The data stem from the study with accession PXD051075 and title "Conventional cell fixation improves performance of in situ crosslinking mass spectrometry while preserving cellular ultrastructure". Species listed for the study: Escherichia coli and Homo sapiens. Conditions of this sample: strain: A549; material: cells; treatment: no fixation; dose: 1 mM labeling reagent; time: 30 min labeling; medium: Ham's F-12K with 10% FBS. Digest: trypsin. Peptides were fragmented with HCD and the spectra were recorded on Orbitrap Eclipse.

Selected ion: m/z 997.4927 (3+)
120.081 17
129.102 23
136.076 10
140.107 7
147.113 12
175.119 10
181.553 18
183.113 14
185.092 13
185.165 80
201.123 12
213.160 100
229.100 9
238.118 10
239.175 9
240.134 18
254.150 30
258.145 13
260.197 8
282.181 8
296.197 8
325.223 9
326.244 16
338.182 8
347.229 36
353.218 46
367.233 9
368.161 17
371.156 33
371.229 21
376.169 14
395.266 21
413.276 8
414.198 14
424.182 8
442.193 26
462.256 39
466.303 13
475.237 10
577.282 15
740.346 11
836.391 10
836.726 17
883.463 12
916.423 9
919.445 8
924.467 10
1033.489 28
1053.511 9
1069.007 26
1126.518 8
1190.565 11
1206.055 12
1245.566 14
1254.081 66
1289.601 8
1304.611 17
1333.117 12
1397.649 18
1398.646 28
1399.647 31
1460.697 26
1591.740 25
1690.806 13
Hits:
1) VIISAPSADAPMFVMGVNHEK(+57.02)YDNSLK [low, 55%]
2) VIISAPSADAPMFVMGVNHEKYD(+57.02)NSLK [very low, 15%]
Neutral mass: 2989.456 Da
Fragment annotation under the best match:
ion	m/z
b2	213.160
a2	185.165
y22(2+)	1254.081
y3	347.229
PSAD internal	371.156
y17(2+)	1033.489
y12	1460.697
y18(2+)	1069.007
PSADA internal	442.193
y13	1591.740
y1-H2O	129.102
b4-H2O	395.266
y10	1304.611
imm F	120.081
b3	326.244
y22-NH3(2+)	1245.566
IS-H2O internal	183.113
PMF internal	376.169
b5-H2O	466.303
PS internal	185.092
y14	1690.806
y1	147.113
IS internal	201.123
y24(2+)	1333.117
y9	1190.565
imm Y	136.076
PMFV internal	475.237
y7	924.467
y8	1053.511
PM internal	229.100
y15(2+)	919.445
y2	260.197
y23(2+)	1289.601
y19(2+)	1126.518
b4	413.276